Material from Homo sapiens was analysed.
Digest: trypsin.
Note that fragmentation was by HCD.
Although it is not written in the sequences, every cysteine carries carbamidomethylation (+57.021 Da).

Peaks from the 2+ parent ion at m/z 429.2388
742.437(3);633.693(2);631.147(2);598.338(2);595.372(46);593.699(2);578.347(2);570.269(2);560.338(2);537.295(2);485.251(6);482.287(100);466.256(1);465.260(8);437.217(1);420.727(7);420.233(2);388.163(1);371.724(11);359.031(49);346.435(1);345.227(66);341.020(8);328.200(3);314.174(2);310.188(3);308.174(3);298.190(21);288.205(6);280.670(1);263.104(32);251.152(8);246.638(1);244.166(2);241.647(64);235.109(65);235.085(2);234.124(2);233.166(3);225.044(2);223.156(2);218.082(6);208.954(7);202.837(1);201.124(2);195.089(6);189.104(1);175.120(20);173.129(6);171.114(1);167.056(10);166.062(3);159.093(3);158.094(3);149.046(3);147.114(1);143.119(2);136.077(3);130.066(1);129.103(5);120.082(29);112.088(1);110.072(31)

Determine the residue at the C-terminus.
R, that is, arginine.

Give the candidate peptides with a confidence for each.
N(+0.98)FIHGLR [99%]

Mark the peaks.
175.12 y1, 288.21 y2, 345.23 y3, 482.29 y4, 241.65 y4²⁺, 595.37 y5, 298.19 y5²⁺, 742.44 y6, 371.72 y6²⁺, 263.10 b2, 570.27 b5, 158.09 y1-NH3, 328.20 y3-NH3, 465.26 y4-NH3, 578.35 y5-NH3, 235.11 a2, 420.23 p-H2O²⁺, 420.73 p-NH3²⁺, 143.12 int GL-CO, 171.11 int GL, 195.09 int HG, 223.16 int IH-CO, 251.15 int IH, 308.17 int IHG, 110.07 imm(H), 112.09 imm(R-NH3), 120.08 imm(F)